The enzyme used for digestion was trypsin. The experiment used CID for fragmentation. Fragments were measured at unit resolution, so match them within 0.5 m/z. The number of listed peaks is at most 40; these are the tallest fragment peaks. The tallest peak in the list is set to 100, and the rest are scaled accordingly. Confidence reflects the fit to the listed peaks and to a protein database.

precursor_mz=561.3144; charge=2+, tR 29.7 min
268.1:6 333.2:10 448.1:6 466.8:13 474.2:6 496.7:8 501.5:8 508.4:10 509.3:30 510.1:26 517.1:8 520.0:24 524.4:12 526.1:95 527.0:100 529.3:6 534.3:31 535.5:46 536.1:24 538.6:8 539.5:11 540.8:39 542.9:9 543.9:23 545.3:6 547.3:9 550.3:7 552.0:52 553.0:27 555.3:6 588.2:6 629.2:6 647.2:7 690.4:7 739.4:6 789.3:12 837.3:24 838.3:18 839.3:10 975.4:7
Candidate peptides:
1. [Carbamidomethyl]-KVFIEDVSK (0.40)
2. K[Carbamidomethyl]VFIEDVSK (0.15)
3. something else (0.45)
Measured neutral mass: 1120.614 Da
Assigned peaks for the leading candidate:
268.1 6 b2-NH3
333.2 10 y3
448.1 6 y4
466.8 13 ?
474.2 6 ?
496.7 8 ?
501.5 8 ?
508.4 10 ?
509.3 30 ?
510.1 26 ?
517.1 8 ?
520.0 24 ?
524.4 12 ?
526.1 95 ?
527.0 100 ?
529.3 6 ?
534.3 31 ?
535.5 46 ?
536.1 24 ?
538.6 8 ?
539.5 11 ?
540.8 39 ?
542.9 9 ?
543.9 23 ?
545.3 6 b4
547.3 9 ?
550.3 7 ?
552.0 52 precursor-H2O++
553.0 27 ?
555.3 6 ?
588.2 6 ?
629.2 6 ?
647.2 7 ?
690.4 7 y6
739.4 6 ?
789.3 12 b6
837.3 24 y7
838.3 18 ?
839.3 10 ?
975.4 7 b8